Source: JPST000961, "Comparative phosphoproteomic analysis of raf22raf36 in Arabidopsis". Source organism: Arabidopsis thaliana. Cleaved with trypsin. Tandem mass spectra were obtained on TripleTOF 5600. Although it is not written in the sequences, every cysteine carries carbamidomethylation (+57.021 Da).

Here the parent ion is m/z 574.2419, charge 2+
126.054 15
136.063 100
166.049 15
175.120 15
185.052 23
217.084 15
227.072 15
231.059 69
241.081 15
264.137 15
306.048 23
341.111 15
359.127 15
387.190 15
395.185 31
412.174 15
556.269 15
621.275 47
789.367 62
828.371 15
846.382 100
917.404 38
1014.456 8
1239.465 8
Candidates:
#1 DDAGPASEEEK (confidence 0.90)
PTMs: none | Molecular formula: C45H70N12O23 | Share of listed intensity explained: 61% | Bond coverage: 4 of 10 | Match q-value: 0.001 | Protein: WPP domain-containing protein 2 (WPP2, Q9C500) | Protein positions: 167-177
Peak annotations: 846.382 [y8] | 231.059 [b2] | 789.367 [y7] | 621.275 [y5] | 917.404 [y9] | 395.185 [y7++] | 217.084 [internal-SE] | 341.111 [b4-H2O] | 359.127 [b4] | 387.190 [y3-H2O] | 828.371 [y8-H2O] | 1014.456 [y10-H2O]